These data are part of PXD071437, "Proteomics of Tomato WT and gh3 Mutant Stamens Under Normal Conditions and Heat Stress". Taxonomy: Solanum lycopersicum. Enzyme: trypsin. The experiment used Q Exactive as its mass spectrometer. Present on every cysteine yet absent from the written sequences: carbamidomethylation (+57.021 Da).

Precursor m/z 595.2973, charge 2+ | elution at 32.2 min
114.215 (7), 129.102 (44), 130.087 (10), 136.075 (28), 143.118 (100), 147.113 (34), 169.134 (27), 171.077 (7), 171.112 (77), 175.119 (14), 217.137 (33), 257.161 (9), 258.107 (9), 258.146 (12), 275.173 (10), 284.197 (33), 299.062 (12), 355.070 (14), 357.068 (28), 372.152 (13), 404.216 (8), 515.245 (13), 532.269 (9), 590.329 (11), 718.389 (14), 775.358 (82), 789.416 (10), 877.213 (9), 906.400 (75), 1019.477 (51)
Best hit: AVLMNEQEQK
Confidence in the match: very high
Mods: none | Precursor error: -0.7 ppm | Intensity explained: 73% | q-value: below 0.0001 | Protein match: Prefoldin subunit 1 (LOC101266140, A0A3Q7HC31) | Taxon: Solanum lycopersicum | Neutral mass: 1188.580 Da | Stretches of unproven order: A1-V2, N5-E6
Annotation: 147.113 (y1); 275.173 (y2); 404.216 (y3); 532.269 (y4); 775.358 (y6); 906.400 (y7); 1019.477 (y8); 171.112 (b2); 284.197 (b3); 129.102 (y1-H2O); 130.087 (y1-NH3); 257.161 (y2-H2O); 258.146 (y2-NH3); 515.245 (y4-NH3); 143.118 (a2); 258.107 (internal EQ); 372.152 (internal NEQ)